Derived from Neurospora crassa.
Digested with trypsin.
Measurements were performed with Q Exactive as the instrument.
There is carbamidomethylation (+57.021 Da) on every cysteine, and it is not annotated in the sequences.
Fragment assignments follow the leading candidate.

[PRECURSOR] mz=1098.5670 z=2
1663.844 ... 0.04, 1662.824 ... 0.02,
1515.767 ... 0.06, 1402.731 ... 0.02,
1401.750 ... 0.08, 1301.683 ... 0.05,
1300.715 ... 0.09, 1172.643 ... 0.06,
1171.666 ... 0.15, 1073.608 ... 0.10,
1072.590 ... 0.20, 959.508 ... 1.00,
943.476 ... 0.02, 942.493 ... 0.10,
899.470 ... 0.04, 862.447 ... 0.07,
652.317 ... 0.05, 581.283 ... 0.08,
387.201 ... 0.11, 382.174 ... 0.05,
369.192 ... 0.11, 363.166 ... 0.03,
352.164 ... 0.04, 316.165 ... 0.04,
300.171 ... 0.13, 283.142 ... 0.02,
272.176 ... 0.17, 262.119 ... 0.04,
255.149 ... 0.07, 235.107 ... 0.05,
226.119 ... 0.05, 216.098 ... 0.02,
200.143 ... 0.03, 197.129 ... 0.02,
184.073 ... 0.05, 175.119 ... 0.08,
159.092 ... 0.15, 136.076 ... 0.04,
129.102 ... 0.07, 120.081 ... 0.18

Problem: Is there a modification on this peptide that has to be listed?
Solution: The answer is no.

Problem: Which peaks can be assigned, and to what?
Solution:
- F immonium, 120.08
- Y immonium, 136.08
- W immonium, 159.09
- y1+, 175.12
- int(NT), 216.10
- int(SF), 235.11
- int(FN), 262.12
- a2+, 272.18
- b2+, 300.17
- int(FNT), 363.17
- b3-H2O+, 369.19
- int(SFF), 382.17
- b3+, 387.20
- y4+, 581.28
- y5+, 652.32
- y7+, 862.45
- y8-NH3+, 942.49
- y8+, 959.51
- y9+, 1072.59
- y10+, 1171.67
- y11+, 1300.72
- y12+, 1401.75
- y13+, 1515.77

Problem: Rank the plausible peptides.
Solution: WLSFFNTEVLPPLAGWYR
Confidence in the match: almost certain